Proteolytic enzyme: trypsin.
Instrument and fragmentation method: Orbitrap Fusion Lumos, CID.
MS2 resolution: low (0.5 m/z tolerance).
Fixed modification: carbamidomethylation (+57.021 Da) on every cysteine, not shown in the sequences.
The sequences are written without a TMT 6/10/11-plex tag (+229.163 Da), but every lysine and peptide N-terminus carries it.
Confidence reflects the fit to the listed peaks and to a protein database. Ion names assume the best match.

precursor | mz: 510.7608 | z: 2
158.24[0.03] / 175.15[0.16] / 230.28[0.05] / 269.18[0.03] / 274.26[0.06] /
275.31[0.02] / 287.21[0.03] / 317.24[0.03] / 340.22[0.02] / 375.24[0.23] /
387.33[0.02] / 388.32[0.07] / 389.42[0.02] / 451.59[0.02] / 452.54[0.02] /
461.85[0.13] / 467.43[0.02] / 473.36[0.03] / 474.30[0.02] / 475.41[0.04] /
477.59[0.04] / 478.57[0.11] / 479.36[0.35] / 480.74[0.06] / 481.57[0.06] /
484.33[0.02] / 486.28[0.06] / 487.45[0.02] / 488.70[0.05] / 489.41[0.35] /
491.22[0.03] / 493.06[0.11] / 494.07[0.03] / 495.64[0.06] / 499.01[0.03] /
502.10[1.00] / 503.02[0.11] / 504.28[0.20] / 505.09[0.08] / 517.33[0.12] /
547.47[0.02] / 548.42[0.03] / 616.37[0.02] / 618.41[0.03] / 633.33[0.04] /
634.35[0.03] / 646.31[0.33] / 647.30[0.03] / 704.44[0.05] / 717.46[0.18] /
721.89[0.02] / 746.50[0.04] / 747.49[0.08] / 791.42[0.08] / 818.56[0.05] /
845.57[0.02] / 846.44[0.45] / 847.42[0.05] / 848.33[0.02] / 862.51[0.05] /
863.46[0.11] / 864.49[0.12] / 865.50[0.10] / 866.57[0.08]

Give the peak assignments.
y1 +R = 175.15; y3 +AE = 375.24; y4 +E = 504.28; y5 +E = 633.33; y6 +A = 704.44; b1 +S = 317.24; b2 +A = 388.32; b3 +E = 517.33; b4 +E = 646.31; b5 +A = 717.46; b6 +E = 846.44; y2-NH3 = 287.21; y4-H2O = 486.28; y5-NH3 = 616.37; a3 = 489.41; a4 = 618.41; precursor-H2O^2 = 502.10; b2 13C = 389.42; y4-H2O 13C = 487.45; y4 13C = 505.09; b4 13C = 647.30; b6 13C = 847.42

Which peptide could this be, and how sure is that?
SAEEAER
Match probability: 99%

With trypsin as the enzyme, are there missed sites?
None were missed.

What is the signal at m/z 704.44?
m/z 704.44 is identified as y6, representing the last 6 residues (AEEAER), charge 1+.

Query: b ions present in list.
b1, b2, b3, b4, b5 and b6.

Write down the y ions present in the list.
y1, y3, y4, y5 and y6.